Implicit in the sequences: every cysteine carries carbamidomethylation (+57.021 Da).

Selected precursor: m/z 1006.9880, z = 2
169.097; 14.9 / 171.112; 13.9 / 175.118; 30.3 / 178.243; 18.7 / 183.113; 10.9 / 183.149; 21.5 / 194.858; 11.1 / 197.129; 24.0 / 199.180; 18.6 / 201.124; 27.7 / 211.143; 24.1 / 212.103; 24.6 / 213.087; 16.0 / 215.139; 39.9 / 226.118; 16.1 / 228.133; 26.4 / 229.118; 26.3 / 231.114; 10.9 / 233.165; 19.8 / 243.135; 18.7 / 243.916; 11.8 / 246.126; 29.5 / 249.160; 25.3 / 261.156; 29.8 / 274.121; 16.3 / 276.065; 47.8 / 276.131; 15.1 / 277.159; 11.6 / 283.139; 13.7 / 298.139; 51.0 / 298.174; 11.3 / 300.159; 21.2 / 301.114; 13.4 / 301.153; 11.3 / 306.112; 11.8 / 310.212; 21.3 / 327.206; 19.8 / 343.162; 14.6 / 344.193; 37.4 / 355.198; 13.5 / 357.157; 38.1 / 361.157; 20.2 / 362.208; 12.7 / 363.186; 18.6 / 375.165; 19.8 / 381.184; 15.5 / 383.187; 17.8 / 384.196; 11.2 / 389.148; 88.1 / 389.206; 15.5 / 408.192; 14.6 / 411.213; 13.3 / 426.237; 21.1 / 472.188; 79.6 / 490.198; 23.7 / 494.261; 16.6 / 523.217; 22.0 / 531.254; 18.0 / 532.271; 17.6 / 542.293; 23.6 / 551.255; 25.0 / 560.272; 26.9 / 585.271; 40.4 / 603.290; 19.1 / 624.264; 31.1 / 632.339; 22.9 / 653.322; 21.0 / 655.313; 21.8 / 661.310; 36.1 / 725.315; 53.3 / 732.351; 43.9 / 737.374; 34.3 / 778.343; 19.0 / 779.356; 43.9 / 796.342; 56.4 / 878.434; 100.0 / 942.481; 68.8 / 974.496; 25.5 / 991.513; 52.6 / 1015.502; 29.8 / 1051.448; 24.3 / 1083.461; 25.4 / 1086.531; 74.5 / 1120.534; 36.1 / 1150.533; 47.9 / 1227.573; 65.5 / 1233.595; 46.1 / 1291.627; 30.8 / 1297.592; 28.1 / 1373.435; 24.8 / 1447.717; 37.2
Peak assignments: 201.124 a_2, 229.118 b_2, 261.156 y_2, 298.174 int(SPI), 344.193 y_3-CH4SO, 355.198 int(GSPI), 361.157 a_3, 362.208 int(TLF), 389.148 b_3, 408.192 y_3, 490.198 int(DCLT), 523.217 y_4, 585.271 b_5-H2O, 603.290 b_5, 624.264 y_5, 661.310 y_6-CH4SO, 725.315 y_6, 732.351 y_7-CH4SO, 778.343 y_7-H2O, 796.342 y_7, 942.481 y_9-CH4SO, 1086.531 b_10-H2O, 1150.533 y_11, 1297.592 y_12
Top candidate: IDCLTLFGSPIATTDM[+15.9949]NK
Match confidence: fairly high, 95%
Modifications: oxidation on M16
Calculated monoisotopic mass: 2011.9595 Da
Precursor mass error: +1.0 ppm
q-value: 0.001
Source protein: Thioredoxin domain-containing protein (g.24038, A0A1B6GKS1)
Precursor neutral mass: 2011.961 Da

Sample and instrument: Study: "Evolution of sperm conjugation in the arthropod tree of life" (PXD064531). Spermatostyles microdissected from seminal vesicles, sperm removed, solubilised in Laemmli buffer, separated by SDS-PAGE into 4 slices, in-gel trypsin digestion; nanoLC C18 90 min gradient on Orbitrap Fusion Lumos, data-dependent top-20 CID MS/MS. Conditions of this sample: organism: Cuerna striata; material: spermatostyles (pooled from several males); extract: SDS-PAGE gel slice, in-gel tryptic digest; fraction: gel slice 4. Protease for the digest: trypsin. MS used: Orbitrap Fusion Lumos.